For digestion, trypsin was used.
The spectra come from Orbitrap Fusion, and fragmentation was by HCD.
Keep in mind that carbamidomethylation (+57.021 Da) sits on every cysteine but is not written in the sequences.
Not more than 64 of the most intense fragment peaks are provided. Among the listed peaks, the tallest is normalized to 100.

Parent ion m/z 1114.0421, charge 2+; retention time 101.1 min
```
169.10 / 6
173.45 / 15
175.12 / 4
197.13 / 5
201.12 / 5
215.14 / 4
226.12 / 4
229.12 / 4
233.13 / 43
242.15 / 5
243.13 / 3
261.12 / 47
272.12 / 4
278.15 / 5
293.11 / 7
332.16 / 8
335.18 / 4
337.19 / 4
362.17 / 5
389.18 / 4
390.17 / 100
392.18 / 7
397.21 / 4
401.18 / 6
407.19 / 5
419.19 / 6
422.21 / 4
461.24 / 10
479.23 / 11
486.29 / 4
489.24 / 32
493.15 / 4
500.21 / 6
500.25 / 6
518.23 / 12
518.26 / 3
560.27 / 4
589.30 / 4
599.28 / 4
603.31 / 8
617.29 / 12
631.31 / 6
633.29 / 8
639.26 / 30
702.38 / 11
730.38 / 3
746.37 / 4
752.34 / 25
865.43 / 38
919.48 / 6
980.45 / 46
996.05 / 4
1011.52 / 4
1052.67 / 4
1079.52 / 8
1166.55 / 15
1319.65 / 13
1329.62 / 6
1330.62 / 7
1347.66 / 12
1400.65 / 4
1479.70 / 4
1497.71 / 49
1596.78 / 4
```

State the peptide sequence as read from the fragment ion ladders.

The precursor at m/z 1114.0421 with charge 2+ has a neutral mass of 2226.070 Da.

The y ladder begins at 19.018 (water plus a proton) and is read from the C-terminus:
y2 278.15: +259.13 = tentatively K + M, order unknown
y3 335.18: +57.03 = G
y4 422.21: +87.03 = S
y5 479.23: +57.02 = G
y6 639.26: +160.03 = C(+57.02)
y7 752.34: +113.08 = L/I
y8 865.43: +113.09 = L/I
y9 980.45: +115.02 = possibly D
y10 1079.52: +99.07 = V
y11 1166.55: +87.03 = S
y12 1329.62: +163.07 = Y
y13 1400.65: +71.03 = A
y14 1497.71: +97.06 = P
y15 1596.78: +99.07 = V
Going from the last y ion to the whole peptide (MH+): 630.30 = unidentified residues

b series (read from the N-terminus; start 1.007, a proton):
b ion 242.15: +241.14 = tentatively L/I + Q, order unknown
b ion 631.31: +389.16 = unidentified residues
b ion 730.38: +99.07 = V

These singly charged ions give only part of the sequence: <gap 241.14><gap 389.16>VPAYSV<gap 115.02>LLCGSG<gap 259.13>. Leu and Ile weigh the same, so both are written L.

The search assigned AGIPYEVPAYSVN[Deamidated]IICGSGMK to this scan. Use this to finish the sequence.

241.14: AGI, 241.143 by calculation
389.16: PYE, 389.159 by calculation
115.02: N[Deamidated], 115.027 by calculation
259.13: MK, 259.135 by calculation
The whole peptide comes to 2226.070 Da, against 2226.070 measured.

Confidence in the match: almost certain
Peak annotations: 390.17: int PYE | 1497.71: y14 | 261.12: y2-NH3 | 980.45: y9 | 865.43: y8 | 489.24: int PYEV | 639.26: y6 | 752.34: y7 | 1166.55: y11 | 479.23: y5 | 702.38: a7 | 332.16: int PAY | 603.31: a6 | 633.29: int PAYSVN[Deamidated] | 1079.52: y10 | 1330.62: y12+i | 392.18: int YEV | 293.11: int YE | 1329.62: y12 | 419.19: int PAYS | 169.10: int PA | 631.31: b6 | 278.15: y2 | 242.15: b3 | 201.12: int EV-CO | 197.13: int VP | 1400.65: y13 | 1479.70: y14-H2O | 335.18: y3 | 397.21: int EVPA | 422.21: y4 | 1596.78: y15 | 229.12: int EV | 518.26: int PAYSV | 730.38: b7